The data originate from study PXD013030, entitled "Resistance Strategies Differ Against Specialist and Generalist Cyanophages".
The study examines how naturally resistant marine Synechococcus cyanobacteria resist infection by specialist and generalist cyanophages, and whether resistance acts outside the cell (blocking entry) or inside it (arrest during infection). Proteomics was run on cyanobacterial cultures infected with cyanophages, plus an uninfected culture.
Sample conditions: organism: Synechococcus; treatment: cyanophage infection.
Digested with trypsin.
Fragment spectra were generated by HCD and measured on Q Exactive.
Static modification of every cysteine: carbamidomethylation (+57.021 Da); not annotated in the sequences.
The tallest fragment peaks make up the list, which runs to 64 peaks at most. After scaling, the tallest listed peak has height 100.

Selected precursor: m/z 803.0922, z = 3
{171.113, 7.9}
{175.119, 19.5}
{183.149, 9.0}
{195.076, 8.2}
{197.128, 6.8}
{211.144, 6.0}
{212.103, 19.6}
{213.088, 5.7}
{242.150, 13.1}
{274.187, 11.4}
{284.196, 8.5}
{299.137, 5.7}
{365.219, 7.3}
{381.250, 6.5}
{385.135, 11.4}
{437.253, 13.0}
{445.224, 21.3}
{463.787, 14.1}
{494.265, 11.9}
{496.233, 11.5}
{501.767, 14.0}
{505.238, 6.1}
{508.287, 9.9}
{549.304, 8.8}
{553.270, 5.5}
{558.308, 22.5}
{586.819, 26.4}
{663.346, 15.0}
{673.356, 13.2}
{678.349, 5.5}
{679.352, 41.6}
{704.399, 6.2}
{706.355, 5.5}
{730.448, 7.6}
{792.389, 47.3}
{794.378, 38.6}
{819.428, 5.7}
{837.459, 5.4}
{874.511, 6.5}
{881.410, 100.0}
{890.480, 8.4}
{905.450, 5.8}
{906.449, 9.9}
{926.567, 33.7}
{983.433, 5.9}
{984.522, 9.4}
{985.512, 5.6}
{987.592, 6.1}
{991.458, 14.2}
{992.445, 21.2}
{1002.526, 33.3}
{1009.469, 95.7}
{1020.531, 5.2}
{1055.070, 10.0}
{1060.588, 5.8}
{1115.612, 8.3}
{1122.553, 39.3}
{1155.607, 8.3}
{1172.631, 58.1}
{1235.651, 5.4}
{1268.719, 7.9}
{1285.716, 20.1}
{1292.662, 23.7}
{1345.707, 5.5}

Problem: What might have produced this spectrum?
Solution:
- NPSPPAVEPLLGLLQSDGNAYVR (confidence 0.98)

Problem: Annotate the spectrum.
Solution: internal AV = 171.113, y1 = 175.119, internal PL-CO = 183.149, b2-NH3 = 195.076, internal PL = 211.144, b2 = 212.103, internal LQ = 242.150, y2 = 274.187, internal LLG = 284.196, b3 = 299.137, internal PPAV = 365.219, internal PLLG = 381.250, y3 = 437.253, y9-H2O^2 = 496.233, y9^2 = 505.238, y4 = 508.287, internal PSPPAV = 549.304, y10-NH3^2 = 553.270, b7 = 663.346, y6 = 679.352, b8 = 792.389, y7 = 794.378, y8 = 881.410, b10-H2O = 984.522, y9-H2O = 991.458, y9-NH3 = 992.445, b10 = 1002.526, y9 = 1009.469, y20^2 = 1055.070, b11 = 1115.612, y10 = 1122.553, b12-NH3 = 1155.607, b12 = 1172.631, b13 = 1285.716, y12 = 1292.662

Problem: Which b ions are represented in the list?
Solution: b2, b3, b7, b8, b10, b11, b12 and b13.

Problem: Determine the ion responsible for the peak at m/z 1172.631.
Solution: The peak at m/z 1172.631 comes from b12, that is, the first 12 residues (NPSPPAVEPLLG), charge 1+.